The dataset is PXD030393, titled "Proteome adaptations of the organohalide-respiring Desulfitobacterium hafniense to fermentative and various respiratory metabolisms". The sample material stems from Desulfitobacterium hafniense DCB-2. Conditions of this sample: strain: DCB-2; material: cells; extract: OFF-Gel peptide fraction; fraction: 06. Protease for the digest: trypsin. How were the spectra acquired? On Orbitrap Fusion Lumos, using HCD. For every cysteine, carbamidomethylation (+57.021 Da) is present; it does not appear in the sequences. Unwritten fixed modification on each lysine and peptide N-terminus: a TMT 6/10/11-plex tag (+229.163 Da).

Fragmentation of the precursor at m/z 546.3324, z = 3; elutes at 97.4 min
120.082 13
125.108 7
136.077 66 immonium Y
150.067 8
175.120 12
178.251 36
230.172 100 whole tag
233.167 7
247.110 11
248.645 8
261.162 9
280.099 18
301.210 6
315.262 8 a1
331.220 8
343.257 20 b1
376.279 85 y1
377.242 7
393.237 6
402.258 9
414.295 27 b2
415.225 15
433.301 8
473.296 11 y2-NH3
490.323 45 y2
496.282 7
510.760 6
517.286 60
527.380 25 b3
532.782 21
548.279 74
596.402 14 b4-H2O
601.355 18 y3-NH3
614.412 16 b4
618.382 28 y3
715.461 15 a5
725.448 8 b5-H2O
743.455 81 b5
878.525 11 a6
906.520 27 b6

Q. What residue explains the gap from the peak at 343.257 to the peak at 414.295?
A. Gap of 71.038 observed, consistent with residue mass 71.037 for alanine (A).

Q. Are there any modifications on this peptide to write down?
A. No.

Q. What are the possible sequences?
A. LAISEYIQNK (very high)

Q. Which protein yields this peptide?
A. Coenzyme F420:L-glutamate ligase-like domain-containing protein (Dhaf_4913, B8G0H1), residues 336 to 345.

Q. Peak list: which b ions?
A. b1, b2, b3, b4, b5 and b6.

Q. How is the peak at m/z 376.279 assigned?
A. The peak at m/z 376.279 is y1: the last residue (K), charge 1+.